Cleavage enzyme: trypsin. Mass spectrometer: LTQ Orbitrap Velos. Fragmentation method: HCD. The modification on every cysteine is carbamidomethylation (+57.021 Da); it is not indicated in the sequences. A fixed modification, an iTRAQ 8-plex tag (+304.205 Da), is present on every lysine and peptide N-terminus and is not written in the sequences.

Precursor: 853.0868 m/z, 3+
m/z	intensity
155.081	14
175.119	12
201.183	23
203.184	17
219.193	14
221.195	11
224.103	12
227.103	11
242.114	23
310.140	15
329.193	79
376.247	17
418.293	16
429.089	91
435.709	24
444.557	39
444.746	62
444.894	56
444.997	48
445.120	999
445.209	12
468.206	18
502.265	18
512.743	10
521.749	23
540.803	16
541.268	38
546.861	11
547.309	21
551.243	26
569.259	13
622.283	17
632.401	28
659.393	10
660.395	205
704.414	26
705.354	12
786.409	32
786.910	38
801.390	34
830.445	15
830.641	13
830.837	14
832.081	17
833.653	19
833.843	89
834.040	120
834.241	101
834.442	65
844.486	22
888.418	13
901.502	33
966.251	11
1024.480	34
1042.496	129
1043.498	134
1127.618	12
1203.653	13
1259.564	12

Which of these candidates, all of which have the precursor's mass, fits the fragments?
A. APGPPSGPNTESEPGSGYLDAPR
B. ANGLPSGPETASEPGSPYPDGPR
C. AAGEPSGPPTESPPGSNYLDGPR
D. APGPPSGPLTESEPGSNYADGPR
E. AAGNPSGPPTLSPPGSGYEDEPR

ANGLPSGPETASEPGSPYPDGPR, option B.

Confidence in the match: 0.99
Fragment ions: 175.119 y1+, 224.103 int PSG-H2O, 242.114 int PSG, 329.193 y3+, 376.247 b1+, 435.709 y8-H2O++, 445.209 int SPYP, 468.206 int PSGPE, 512.743 y10-H2O++, 521.749 y10++, 541.268 y5+, 547.309 b3+, 569.259 int PSGPET, 632.401 a4+, 660.395 b4+, 801.390 y7+, 844.486 b6+, 888.418 y8+, 901.502 b7+, 1024.480 y10-H2O+, 1042.496 y10+, 1043.498 y10+ isotope, 1127.618 b9+